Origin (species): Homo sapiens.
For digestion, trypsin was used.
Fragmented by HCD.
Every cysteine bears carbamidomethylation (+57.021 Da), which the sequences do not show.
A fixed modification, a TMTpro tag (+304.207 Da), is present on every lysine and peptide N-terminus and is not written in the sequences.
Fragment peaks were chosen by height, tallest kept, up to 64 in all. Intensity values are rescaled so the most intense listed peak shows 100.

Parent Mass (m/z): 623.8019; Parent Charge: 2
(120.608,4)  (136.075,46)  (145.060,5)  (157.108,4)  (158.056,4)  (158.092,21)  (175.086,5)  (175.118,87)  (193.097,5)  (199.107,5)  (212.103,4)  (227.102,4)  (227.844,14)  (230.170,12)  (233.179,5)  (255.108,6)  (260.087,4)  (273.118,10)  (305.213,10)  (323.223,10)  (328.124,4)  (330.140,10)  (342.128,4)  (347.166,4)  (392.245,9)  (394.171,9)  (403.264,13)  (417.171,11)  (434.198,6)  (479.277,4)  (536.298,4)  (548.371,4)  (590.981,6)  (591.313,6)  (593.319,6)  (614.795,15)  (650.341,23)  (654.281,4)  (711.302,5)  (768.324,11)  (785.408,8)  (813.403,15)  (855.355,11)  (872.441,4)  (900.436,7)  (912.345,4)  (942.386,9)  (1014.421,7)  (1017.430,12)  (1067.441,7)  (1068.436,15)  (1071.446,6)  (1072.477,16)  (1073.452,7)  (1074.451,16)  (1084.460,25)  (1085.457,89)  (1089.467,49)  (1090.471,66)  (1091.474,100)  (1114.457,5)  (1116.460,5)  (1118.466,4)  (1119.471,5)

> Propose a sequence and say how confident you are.
SSGGGYSGDR, probability 99%

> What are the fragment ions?
y1	175.118
y3	347.166
y4	434.198
y6	654.281
y7	711.302
y8	768.324
y9	855.355
b1	392.245
b2	479.277
b3	536.298
b4	593.319
b5	650.341
b6	813.403
b7	900.436
b9	1072.477
y1-H2O	157.108
y1-NH3	158.092
y2-NH3	273.118
y3-NH3	330.140
y4-NH3	417.171
a6	785.408
a7	872.441
parent-H2O++	614.795
internal SGD	260.087
immonium Y	136.075
tag ion	305.213

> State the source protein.
TATA-binding protein-associated factor 2N (TAF15, Q92804), residues 432 to 441.

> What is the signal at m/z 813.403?
Ion b6 is the peak at m/z 813.403: the first 6 residues (SSGGGY), charge 1+.

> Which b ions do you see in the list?
b1, b2, b3, b4, b5, b6, b7 and b9.